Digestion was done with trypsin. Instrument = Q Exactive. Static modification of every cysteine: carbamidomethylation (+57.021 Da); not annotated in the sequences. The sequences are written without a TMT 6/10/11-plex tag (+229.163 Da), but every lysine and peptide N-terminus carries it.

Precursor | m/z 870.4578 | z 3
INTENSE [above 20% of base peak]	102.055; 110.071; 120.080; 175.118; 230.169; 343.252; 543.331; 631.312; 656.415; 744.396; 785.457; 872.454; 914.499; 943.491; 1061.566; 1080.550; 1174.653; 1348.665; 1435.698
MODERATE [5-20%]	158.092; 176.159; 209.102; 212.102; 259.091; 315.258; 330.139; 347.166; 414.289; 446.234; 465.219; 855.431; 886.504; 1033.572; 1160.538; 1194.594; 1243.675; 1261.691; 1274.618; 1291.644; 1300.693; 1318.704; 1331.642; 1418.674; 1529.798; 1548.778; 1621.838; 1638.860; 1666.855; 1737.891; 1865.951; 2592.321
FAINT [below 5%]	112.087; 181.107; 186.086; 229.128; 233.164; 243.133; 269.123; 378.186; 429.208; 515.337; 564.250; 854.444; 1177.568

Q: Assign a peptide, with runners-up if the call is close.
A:
1) LAELEEFISGPNHAQIGQVGDR - 0.99

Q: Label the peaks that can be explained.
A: y1 (175.118); y3 (347.166); y4 (446.234); y6 (631.312); y7 (744.396); y8 (872.454); y9 (943.491); y10 (1080.550); y11 (1194.594); y12 (1291.644); y13 (1348.665); y14 (1435.698); y15 (1548.778); b1 (343.252); b2 (414.289); b3 (543.331); b4 (656.415); b5 (785.457); b6 (914.499); b7 (1061.566); b8 (1174.653); b9 (1261.691); b10 (1318.704); b12 (1529.798); b13 (1666.855); b14 (1737.891); b15 (1865.951); y1-NH3 (158.092); y3-NH3 (330.139); y4-NH3 (429.208); y8-H2O (854.444); y8-NH3 (855.431); y11-NH3 (1177.568); y12-NH3 (1274.618); y13-NH3 (1331.642); y14-NH3 (1418.674); b9-H2O (1243.675); b10-H2O (1300.693); a1 (315.258); a3 (515.337); a6 (886.504); a7 (1033.572); a13 (1638.860); HA-CO internal (181.107); GQ internal (186.086); HA internal (209.102); PN internal (212.102); EL internal (243.133); EE internal (259.091); GPN internal (269.123); imm. E (102.055); imm. H (110.071); imm. R-NH3 (112.087); imm. F (120.080); cleaved tag (230.169)

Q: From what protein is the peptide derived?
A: Clathrin heavy chain (NEMVEDRAFT_v1g163153, A7RVC0), residues 1184 to 1205.

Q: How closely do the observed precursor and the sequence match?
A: Against the calculated m/z of 870.4555, the error is +2.6 ppm.

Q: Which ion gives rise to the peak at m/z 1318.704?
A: The ion b10 gives the peak at m/z 1318.704; it corresponds to the first 10 residues (LAELEEFISG), charge 1+.